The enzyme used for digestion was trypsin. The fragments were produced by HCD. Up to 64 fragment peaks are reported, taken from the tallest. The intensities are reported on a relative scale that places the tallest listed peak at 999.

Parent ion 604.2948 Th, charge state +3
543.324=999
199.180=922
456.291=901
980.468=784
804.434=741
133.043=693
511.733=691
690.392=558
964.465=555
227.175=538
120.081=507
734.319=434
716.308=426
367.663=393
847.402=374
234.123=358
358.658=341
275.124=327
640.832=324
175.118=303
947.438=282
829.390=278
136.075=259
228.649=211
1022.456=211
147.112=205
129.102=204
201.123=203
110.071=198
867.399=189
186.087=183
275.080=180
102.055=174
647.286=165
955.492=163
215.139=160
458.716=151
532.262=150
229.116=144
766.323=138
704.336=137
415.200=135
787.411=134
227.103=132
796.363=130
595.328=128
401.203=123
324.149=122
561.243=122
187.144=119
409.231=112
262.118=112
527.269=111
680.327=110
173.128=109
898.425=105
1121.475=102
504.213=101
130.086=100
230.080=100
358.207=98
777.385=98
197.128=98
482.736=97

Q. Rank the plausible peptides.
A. HHTGVDSLC(cam)NFSPLAR (0.99)

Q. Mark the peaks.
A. 110.071 Imm-H, 120.081 Imm-F, 133.043 Imm-C(cam), 173.128 SL-CO internal, 175.118 y1, 201.123 SL internal, 228.649 y4(2+), 234.123 NF-CO internal, 262.118 NF internal, 275.080 C(cam)N internal, 275.124 b2, 324.149 b6(2+), 358.658 b7-H2O(2+), 367.663 b7(2+), 415.200 b8-H2O(2+), 456.291 y4, 482.736 y8(2+), 532.262 b5, 543.324 y5, 561.243 b10(2+), 647.286 b6, 690.392 y6, 716.308 b7-H2O, 734.319 b7, 787.411 y7-NH3, 804.434 y7, 829.390 b8-H2O, 847.402 b8, 947.438 y8-NH3, 964.465 y8, 1121.475 b10

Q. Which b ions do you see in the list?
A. b2, b5, b6, b7, b8 and b10.

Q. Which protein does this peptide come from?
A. Mucin-16 (MUC16, Q8WXI7), residues 14385 to 14400.